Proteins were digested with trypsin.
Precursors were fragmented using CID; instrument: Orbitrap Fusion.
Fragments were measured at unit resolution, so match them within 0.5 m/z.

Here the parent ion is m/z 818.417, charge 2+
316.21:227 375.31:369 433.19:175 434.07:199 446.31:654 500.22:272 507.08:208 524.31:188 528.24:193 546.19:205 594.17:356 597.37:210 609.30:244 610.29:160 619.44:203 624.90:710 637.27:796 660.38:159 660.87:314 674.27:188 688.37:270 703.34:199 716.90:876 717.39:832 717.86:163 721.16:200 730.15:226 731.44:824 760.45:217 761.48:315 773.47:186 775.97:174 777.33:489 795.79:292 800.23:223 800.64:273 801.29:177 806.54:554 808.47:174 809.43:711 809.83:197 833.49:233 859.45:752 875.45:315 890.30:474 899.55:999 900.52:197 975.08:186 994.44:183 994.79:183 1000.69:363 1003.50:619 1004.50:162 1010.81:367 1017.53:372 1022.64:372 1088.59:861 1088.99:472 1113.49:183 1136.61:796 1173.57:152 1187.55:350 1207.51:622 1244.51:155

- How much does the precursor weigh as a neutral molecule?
  Neutral mass: 1634.819 Da; formula: (m/z − 1.00728) × 2.

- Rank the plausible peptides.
  SEVLANYQGDIASLR
Estimated probability: 99%

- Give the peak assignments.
  316.21: b3, 375.31: y3, 446.31: y4, 500.22: b5, 597.37: b6-NH3, 660.87: y12 2+, 674.27: y6, 731.44: y7, 760.45: b7-NH3, 777.33: b7, 809.43: p-H2O 2+, 859.45: y8, 1022.64: y9, 1136.61: y10, 1173.57: b11-NH3, 1207.51: y11, 1244.51: b12-NH3